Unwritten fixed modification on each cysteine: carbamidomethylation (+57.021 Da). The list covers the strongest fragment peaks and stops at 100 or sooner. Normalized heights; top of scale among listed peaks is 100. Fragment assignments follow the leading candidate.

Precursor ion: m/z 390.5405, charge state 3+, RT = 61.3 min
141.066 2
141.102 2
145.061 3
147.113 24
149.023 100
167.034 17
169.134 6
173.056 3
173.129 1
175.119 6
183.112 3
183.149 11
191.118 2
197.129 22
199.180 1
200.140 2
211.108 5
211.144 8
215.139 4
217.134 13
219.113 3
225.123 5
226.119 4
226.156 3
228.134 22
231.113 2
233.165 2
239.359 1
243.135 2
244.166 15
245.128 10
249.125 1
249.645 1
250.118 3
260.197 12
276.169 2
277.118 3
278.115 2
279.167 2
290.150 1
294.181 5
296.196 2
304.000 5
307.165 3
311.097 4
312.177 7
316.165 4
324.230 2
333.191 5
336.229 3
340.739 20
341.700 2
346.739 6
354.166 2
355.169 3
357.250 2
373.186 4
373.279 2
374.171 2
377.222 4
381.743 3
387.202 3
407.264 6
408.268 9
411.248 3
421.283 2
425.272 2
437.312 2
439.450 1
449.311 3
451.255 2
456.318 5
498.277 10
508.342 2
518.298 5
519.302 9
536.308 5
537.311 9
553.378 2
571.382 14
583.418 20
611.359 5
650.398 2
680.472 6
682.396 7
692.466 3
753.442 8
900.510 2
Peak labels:
y1 +R	175.119
y2 +H	312.177
y3 +V	411.248
y4 +S	498.277
y4(2+)	249.645
y5 +L	611.359
y6 +A	682.396
y6(2+)	341.700
y7 +A	753.442
y7(2+)	377.222
y8 +F	900.510
b2 +GD	173.056
y6-NH3(2+)	333.191
a2	145.061
Proposed sequence: GDPFAALSVHR
Conf.: very likely, 90%
Modifications: none
Monoisotopic mass: 1168.5989 Da
Error: +0.7 ppm
Share of listed intensity explained: 12%
Organism: Bos taurus
Neutral mass: 1168.600 Da
Likely interfering peptide: VPPLILK (2+, m/z 390.27): y1 147.113, b2 197.129, y2 260.197, b3 294.181, y3 373.279, b4 407.264, y5 583.418, y6 680.472

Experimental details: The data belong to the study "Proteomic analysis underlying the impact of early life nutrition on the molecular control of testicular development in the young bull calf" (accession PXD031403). The specimen is from Bos taurus. Enzymatic digestion was performed using trypsin. The instrument was Q Exactive, and the fragmentation method was HCD.